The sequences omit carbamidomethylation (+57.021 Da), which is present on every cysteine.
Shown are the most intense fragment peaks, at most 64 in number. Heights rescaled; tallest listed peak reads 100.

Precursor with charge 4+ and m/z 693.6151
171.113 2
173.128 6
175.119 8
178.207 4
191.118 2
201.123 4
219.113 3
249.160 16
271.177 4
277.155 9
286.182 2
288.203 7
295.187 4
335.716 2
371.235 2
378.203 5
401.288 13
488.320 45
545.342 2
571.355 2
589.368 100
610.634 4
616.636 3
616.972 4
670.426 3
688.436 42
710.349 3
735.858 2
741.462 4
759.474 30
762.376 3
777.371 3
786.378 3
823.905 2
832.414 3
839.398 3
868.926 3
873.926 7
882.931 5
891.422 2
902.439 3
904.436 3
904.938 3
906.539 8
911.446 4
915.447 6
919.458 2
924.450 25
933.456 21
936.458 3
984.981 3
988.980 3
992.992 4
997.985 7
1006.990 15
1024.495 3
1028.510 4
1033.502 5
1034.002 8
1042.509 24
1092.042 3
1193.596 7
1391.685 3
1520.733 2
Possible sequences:
1) YLTWESRKEPSQGTTTFAVTSILR (99%)
Chemical formula: C124H195N33O39
Theoretical neutral mass: 2770.4290 Da
Intensity explained: 84%
Measured neutral mass: 2770.431 Da
Assigned peaks: 171.113 AV internal, 173.128 VT-CO internal, 175.119 y1, 191.118 FA-CO internal, 201.123 VT internal, 219.113 FA internal, 249.160 a2, 271.177 y2-NH3, 277.155 b2, 286.182 y5-H2O^2, 288.203 y2, 295.187 y5^2, 335.716 y6-H2O^2, 371.235 y7-H2O^2, 378.203 b3, 401.288 y3, 488.320 y4, 571.355 y5-H2O, 589.368 y5, 670.426 y6-H2O, 688.436 y6, 741.462 y7-H2O, 759.474 y7, 832.414 b14^2, 873.926 b15-H2O^2, 882.931 b15^2, 906.539 y8, 924.450 b16-H2O^2, 933.456 b16^2, 936.458 b7, 997.985 b17-H2O^2, 1006.990 b17^2, 1033.502 b18-H2O^2, 1034.002 b18-NH3^2, 1042.509 b18^2, 1092.042 b19^2, 1193.596 b9

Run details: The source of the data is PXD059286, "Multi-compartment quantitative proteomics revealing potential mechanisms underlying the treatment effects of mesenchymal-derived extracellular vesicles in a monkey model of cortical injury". Sampled organism(s): Macaca mulatta. Experimental condition: material: depleted plasma; health: cortical injury of primary motor cortex; time: 14 days after injury (before second infusion). enzyme=trypsin. Peptides were fragmented with HCD and the spectra were recorded on Orbitrap Fusion Lumos.